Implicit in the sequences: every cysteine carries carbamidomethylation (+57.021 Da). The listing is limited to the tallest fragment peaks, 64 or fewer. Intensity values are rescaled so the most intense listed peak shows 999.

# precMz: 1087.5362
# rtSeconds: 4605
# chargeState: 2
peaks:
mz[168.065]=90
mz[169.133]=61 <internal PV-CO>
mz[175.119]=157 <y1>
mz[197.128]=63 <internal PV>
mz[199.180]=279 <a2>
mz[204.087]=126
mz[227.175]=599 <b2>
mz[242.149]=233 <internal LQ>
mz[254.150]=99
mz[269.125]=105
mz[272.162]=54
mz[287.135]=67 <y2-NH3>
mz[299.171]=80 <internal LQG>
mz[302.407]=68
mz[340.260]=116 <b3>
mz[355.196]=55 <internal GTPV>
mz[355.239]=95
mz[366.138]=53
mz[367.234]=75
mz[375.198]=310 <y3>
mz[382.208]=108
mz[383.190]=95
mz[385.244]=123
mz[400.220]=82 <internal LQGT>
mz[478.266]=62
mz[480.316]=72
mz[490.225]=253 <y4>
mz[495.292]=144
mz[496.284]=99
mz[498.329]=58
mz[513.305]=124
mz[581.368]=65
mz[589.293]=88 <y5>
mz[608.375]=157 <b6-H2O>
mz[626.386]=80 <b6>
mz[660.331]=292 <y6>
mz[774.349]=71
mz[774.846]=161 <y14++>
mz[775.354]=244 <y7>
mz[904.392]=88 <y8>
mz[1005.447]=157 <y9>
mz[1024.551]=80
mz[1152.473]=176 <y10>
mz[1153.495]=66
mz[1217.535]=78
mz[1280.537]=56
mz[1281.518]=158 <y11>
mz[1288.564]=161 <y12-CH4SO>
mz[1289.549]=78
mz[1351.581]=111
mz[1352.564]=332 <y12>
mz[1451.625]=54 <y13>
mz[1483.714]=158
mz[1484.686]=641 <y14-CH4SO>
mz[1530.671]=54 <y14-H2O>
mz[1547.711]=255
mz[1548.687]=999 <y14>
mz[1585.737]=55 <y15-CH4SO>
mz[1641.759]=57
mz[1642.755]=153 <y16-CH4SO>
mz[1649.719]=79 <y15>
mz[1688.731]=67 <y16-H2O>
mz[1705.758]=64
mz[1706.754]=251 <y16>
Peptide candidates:
1. ILLQGTPVAQ[Deamidated]M[Oxidation]TEDAVDAER [confident]
Modifications: deamidation on Q10 and oxidation on M11 | Chemical formula: C91H152N24O35S | Precursor error: +0.3 ppm | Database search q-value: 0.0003 | Source protein: Complement C3 (C3, P01024) | Position in protein: 980-999 | Protein's organism: Homo sapiens | Precursor neutral mass: 2173.058 Da

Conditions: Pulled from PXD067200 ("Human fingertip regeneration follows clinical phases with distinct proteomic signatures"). Sample: Homo sapiens. Recorded for this sample: material: wound fluid; clinical group: fingertip amputation wound; treatment: silicone finger cap. Enzymatic digestion was performed using trypsin. Spectrometer: Q Exactive HF.